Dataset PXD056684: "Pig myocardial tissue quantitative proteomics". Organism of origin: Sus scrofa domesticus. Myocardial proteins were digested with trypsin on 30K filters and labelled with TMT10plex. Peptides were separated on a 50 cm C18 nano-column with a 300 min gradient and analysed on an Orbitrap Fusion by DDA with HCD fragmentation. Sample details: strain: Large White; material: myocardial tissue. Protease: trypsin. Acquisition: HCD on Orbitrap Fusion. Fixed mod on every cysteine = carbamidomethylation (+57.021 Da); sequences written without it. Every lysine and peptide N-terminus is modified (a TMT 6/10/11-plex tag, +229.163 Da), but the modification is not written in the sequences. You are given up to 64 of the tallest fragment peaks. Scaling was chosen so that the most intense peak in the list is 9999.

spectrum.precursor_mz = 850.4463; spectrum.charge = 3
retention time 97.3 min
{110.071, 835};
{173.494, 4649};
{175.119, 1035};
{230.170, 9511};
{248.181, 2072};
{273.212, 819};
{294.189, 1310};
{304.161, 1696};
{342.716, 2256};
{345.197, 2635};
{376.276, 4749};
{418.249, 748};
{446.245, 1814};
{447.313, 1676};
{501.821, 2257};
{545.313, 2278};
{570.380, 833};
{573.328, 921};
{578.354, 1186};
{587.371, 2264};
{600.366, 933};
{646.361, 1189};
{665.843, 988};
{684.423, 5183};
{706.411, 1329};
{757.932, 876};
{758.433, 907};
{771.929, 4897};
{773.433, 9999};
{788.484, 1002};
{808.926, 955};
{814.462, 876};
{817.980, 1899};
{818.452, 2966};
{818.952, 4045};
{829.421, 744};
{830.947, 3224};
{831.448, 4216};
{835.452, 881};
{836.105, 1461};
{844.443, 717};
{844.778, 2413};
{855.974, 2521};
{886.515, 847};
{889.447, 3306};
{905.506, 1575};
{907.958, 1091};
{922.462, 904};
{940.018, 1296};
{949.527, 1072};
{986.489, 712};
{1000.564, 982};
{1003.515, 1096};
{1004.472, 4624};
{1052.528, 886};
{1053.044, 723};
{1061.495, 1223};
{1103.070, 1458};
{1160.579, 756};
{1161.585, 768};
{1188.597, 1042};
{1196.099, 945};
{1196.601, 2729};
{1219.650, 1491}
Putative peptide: DTVTQDN(+0.98)GIRPSSLEQMAK (confidence 0.99)
Modified residues: deamidation on N7; Intensity explained: 49%; Backbone bonds with an ion: 13 of 18; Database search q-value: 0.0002; From protein: Trifunctional enzyme subunit beta, mitochondrial (HADHB, A0A8D1ME30); Measured neutral mass: 2548.317 Da
Peaks accounted for: 376.276 (y1); 447.313 (y2); 578.354 (y3); 706.411 (y4); 835.452 (y5); 1219.650 (y9); 773.433 (y12++); 830.947 (y13++); 1103.070 (y18++); 345.197 (b1); 446.245 (b2); 545.313 (b3); 646.361 (b4); 889.447 (b6); 1004.472 (b7); 1061.495 (b8); 665.843 (b10++); 922.462 (b15++); 986.489 (b16++); 418.249 (a2); 844.443 (parent-H2O+++); 844.778 (parent-NH3+++); 230.170 (cleaved tag); 831.448 (y13++ 13C)